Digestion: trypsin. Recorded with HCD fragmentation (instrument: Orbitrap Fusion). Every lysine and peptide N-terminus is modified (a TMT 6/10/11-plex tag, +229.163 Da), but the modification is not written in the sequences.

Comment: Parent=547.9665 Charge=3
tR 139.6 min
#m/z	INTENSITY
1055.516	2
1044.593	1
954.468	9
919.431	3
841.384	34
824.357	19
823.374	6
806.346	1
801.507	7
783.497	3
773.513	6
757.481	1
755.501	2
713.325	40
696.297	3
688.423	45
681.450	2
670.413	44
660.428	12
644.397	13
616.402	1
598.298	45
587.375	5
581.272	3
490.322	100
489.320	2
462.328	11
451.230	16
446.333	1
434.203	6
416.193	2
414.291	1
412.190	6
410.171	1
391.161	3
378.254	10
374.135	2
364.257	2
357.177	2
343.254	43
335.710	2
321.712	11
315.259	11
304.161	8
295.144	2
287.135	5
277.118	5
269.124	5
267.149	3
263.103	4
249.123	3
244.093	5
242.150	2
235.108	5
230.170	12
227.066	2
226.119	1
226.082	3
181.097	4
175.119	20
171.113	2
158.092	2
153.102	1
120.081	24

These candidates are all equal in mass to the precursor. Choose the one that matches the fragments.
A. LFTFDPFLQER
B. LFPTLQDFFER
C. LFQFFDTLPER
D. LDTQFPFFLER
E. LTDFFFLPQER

B, that is, LFPTLQDFFER. Matched b and y ions by option: 4 for A, 15 for B, 4 for C, 3 for D and 3 for E.

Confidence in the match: high
Interpreted peaks: 120.08 is imm. F | 158.09 is y1-NH3 | 175.12 is y1 | 226.12 is y3++ | 230.17 is tag ion | 235.11 is internal-DF-CO | 242.15 is internal-LQ | 244.09 is internal-QD | 249.12 is internal-FE-CO | 263.10 is internal-DF | 267.15 is internal-FF-CO | 277.12 is internal-FE | 287.14 is y2-NH3 | 295.14 is internal-FF | 304.16 is y2 | 315.26 is a1 | 343.25 is b1 | 357.18 is internal-LQD | 391.16 is internal-QDF | 410.17 is internal-DFF | 412.19 is y6-H2O++ | 434.20 is y3-NH3 | 451.23 is y3 | 462.33 is a2 | 490.32 is b2 | 581.27 is y4-NH3 | 587.38 is b3 | 598.30 is y4 | 660.43 is a4 | 670.41 is b4-H2O | 688.42 is b4 | 696.30 is y5-NH3 | 713.33 is y5 | 773.51 is a5 | 783.50 is b5-H2O | 801.51 is b5 | 823.37 is y6-H2O | 824.36 is y6-NH3 | 841.38 is y6 | 954.47 is y7 | 1044.59 is b7 | 1055.52 is y8